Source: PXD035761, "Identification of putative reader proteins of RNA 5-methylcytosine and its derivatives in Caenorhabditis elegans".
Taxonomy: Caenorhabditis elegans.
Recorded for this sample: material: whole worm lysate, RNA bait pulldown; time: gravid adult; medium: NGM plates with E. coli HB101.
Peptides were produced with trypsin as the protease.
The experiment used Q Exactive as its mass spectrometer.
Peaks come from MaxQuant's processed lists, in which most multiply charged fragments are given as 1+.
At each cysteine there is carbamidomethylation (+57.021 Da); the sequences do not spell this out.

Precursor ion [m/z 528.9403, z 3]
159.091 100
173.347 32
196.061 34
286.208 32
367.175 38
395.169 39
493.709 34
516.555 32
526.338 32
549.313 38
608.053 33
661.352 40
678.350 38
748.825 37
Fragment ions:
549.313: y4
678.350: y5
159.091: immonium W
Candidate: WHGALVGWEQVFR
Confidence: weak